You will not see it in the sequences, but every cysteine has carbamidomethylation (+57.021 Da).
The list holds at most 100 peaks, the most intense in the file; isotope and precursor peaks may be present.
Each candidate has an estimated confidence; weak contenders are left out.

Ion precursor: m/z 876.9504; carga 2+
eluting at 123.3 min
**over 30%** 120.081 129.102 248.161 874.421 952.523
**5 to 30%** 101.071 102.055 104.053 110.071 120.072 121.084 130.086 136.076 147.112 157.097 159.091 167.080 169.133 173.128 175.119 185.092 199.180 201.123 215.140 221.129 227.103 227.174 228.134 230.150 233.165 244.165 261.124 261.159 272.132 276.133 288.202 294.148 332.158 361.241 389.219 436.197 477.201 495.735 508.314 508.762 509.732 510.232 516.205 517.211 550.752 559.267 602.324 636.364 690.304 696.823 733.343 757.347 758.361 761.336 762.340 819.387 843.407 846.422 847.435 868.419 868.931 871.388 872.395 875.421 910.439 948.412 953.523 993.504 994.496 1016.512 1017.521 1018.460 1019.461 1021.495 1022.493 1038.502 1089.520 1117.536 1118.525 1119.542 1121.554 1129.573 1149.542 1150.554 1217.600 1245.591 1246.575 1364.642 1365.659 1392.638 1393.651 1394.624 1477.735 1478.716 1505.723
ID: RDEDIQNFVQFITK (99%)
Molecular formula: C78H121N21O25
Bond coverage: 10 of 13
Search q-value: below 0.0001
Source protein: Enoyl-CoA delta isomerase 1, mitochondrial (DPMN_024506, A0A9D4LPG3)
Protein positions: 256-269
Measured neutral mass: 1751.886 Da
Stretches of unproven order: R1-D2, E3-D4, I5-Q6
Fragment annotation:
  101.07 Imm-Q
  102.06 Imm-E
  120.08 Imm-F
  121.08 Imm-F 13C
  129.10 y1-18
  130.09 y1-17
  147.11 y1
  215.14 int(IT)
  228.13 int(VQ)
  230.15 y2-18
  233.17 int(FI-28)
  248.16 y2
  261.16 int(FI)
  272.13 b2
  276.13 int(QF)
  361.24 y3
  389.22 int(QFI)
  436.20 b7(2+)
  508.31 y4
  509.73 b8(2+)
  510.23 b8(2+) 13C
  516.21 b4
  517.21 b4 13C
  550.75 b9-17(2+)
  559.27 b9(2+)
  636.36 y5
  696.82 b11(2+)
  757.35 b6
  868.42 precursor-17(2+)
  871.39 b7
  872.40 b7 13C
  1018.46 b8
  1019.46 b8 13C
  1117.54 b9
  1245.59 b10
  1392.64 b11
  1393.65 b11 13C
  1477.74 a12
  1505.72 b12

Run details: The sample was taken from Dreissena rostriformis bugensis. Peptides were generated by digestion with trypsin. Spectra from Q Exactive HF-X.